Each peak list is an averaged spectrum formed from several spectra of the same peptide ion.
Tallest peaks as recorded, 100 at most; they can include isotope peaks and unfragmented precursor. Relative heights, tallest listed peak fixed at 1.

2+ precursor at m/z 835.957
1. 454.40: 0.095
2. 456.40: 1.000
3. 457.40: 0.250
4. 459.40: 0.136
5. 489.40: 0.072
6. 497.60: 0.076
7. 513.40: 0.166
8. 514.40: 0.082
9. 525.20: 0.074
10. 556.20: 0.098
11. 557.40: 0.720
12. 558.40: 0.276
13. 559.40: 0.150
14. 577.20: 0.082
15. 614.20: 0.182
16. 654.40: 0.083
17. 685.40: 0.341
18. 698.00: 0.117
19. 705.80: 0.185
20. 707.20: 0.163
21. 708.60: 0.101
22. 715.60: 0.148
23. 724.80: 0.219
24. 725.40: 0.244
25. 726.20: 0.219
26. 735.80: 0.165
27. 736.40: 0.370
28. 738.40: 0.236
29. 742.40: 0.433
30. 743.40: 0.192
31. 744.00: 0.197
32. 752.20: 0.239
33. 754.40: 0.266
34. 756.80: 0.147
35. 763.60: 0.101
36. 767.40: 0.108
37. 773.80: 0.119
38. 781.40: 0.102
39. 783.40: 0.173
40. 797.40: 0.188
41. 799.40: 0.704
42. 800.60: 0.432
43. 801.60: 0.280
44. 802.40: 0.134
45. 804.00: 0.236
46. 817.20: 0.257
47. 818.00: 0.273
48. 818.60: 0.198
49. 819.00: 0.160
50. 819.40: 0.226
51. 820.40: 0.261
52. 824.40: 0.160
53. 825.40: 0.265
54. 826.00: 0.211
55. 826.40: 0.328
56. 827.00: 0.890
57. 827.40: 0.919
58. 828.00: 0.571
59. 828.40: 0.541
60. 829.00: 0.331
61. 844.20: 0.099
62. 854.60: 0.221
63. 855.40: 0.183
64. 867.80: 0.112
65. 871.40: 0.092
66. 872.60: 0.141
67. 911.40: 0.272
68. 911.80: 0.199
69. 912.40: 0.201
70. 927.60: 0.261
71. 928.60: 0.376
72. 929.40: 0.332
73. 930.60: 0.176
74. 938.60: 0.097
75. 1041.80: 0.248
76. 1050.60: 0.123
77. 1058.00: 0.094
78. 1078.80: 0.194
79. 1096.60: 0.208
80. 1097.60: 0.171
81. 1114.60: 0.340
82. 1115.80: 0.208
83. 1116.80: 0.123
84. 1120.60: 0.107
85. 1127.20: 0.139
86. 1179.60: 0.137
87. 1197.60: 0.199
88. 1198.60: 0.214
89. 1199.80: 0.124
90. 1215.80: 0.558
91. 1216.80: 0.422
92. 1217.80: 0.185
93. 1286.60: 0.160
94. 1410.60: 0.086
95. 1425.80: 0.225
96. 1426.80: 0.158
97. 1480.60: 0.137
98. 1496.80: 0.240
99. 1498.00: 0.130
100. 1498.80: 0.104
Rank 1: IASLASSLEGGQTPIAR
Estimated probability: 0.99
Other contenders: nothing close
PTMs: none
Matched intensity: 39%
Marked peaks: y4 or b5 456.40; b6-H2O 525.20; y5 557.40; y5 isotope 558.40; y6 685.40; b8-H2O or y7-NH3 725.40; y7 742.40; y15++ 744.00; y8 799.40; y8 isotope 800.60; precursor-H2O++ 827.40; b9-H2O 854.60; b9 872.60; y9 928.60; y10 1041.80; b12-H2O 1096.60; b12 1114.60; b13-H2O or y12-H2O 1197.60; b13-NH3 or y12-NH3 1198.60; y12 1215.80; y12 isotope 1216.80; y13 1286.60; b15 1425.80; b15 isotope 1426.80; b16 1496.80; b16 isotope 1498.00

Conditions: This one is from Danio rerio. MS2 fragmentation method: CID. Fragment tolerance: 0.5 m/z.